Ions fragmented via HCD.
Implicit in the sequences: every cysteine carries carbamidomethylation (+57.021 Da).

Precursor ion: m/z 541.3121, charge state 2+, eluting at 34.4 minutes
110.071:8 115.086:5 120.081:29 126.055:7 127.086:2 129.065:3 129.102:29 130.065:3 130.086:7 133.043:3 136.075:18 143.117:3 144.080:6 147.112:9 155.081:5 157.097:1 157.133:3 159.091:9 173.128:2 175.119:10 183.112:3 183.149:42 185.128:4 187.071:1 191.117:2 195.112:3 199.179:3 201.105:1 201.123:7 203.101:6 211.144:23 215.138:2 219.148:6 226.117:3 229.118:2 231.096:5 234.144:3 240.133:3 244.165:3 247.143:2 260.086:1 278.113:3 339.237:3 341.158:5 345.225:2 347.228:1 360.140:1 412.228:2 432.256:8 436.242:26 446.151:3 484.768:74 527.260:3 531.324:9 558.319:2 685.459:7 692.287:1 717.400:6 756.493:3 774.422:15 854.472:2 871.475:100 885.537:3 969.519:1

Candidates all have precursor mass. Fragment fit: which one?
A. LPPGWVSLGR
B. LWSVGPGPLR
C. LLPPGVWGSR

A, sequence LPPGWVSLGR. A count of matched b and y ions gives 10 for A, 2 for B and 2 for C.

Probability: 99%
Explained peaks:
y8	871.475
y9^2+	484.768
a2	183.149
y8^2+	436.242
b2	211.144
y7	774.422
y1	175.119
y5	531.324
W immonium	159.091
y4	432.256
int. SL	201.123
y6	717.400
int. PG	155.081
int. PGW	341.158
int. PGWVS	527.260
int. SL-H2O	183.112
int. PP	195.112
y3	345.225
int. PG-CO	127.086
int. SL-CO	173.128